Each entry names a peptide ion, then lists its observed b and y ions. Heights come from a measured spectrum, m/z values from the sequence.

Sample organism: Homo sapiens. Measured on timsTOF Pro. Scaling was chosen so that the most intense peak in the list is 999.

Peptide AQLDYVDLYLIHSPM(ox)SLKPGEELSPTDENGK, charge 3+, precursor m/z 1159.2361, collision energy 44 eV
200.103	937	b2+
313.187	999	b3+
760.347	401	y7+
960.463	401	y9+
1052.543	794	b18++
1085.010	571	y20++
1194.101	116	b21++
1372.623	482	y13+
1443.215	410	y26++

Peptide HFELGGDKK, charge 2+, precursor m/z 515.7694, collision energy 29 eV
275.208	608	y2+
414.177	854	b3+
504.278	854	y5+
527.261	381	b4+
584.283	936	b5+
617.362	718	y6+
641.304	672	b6+
746.404	999	y7+
756.331	263	b7+
893.473	536	y8+

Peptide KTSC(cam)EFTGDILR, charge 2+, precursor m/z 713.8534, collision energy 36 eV
288.203	841	y2+
401.287	684	y3+
477.213	308	b4+
573.336	725	y5+
674.383	999	y6+
821.452	376	y7+
854.371	253	b7+
950.494	506	y8+
1026.420	800	b9+
1110.525	465	y9+
1197.557	390	y10+
1298.604	540	y11+

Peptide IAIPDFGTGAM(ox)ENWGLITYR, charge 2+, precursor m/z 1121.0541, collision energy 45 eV
439.230	545	y3+
552.314	959	y4+
657.361	555	b6+
722.420	282	y6+
1022.542	878	y8+
1090.524	464	b11+
1219.566	999	b12+
1298.620	404	y10+
1369.657	626	y11+
1584.748	394	y14+

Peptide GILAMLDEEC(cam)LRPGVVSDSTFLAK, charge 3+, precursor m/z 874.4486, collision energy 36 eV
284.197	436	b3+
355.234	659	b4+
486.274	309	b5+
599.359	396	b6+
610.830	380	y12++
666.382	157	y6+
688.880	690	y13++
701.347	568	b12++
714.385	634	b7+
745.422	684	y14++
778.384	548	b14++
843.428	340	b8+
868.441	588	y8+
889.959	517	y16++
954.480	624	y17++
967.509	188	y9+
972.471	593	b9+
1011.994	487	y18++
1066.578	132	y10+
1068.536	375	y19++
1123.599	147	y11+
1132.501	51	b10+
1134.056	999	y20++
1169.574	599	y21++
1220.652	375	y12+
1226.117	147	y22++
1401.687	380	b12+

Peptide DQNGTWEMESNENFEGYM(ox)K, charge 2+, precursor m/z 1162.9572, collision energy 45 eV
358.136	592	b3+
415.157	325	b4+
457.212	999	y3+
514.233	528	y4+
516.205	350	b5+
643.276	719	y5+
702.284	369	b6+
790.344	414	y6+
831.327	420	b7+
962.367	375	b8+
1147.472	433	y9+
1363.547	458	y11+
1494.588	490	y12+

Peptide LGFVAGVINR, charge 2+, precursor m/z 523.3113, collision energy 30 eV
289.162	123	y2+
318.181	61	b3+
402.246	122	y3+
488.287	173	b5+
501.314	129	y4+
558.336	636	y5+
629.373	999	y6+
728.441	408	y7+
757.461	76	b8+
875.510	85	y8+
932.531	169	y9+

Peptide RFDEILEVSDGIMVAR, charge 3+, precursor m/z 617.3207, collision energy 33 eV
345.224	207	y3+
387.711	449	b6++
419.204	234	b3+
476.265	290	y4+
545.282	520	b9++
548.246	322	b4+
589.349	35	y5+
646.370	671	y6+
661.330	364	b5+
761.397	623	y7+
774.414	577	b6+
848.429	999	y8+
903.457	677	b7+
947.498	325	y9+
1002.525	192	b8+
1076.541	89	y10+
1261.606	307	b11+
1374.690	136	b12+

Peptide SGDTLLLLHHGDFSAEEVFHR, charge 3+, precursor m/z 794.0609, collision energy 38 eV
361.135	691	b4+
459.246	661	y3+
474.219	444	b5+
558.315	399	y4+
587.304	490	b6+
630.323	575	b12++
687.357	934	y5+
700.388	313	b7+
703.857	999	b13++
715.826	439	y12++
784.355	76	y13++
816.400	358	y6+
840.898	807	y14++
887.437	479	y7+
897.440	444	y15++
953.982	696	y16++
974.469	525	y8+
1010.524	414	y17++
1035.002	500	b19++
1061.047	394	y18++
1087.589	202	b10+
1118.561	459	y19++
1121.537	121	y9+
1144.611	217	b11+
1147.072	434	y20++
1293.586	45	y11+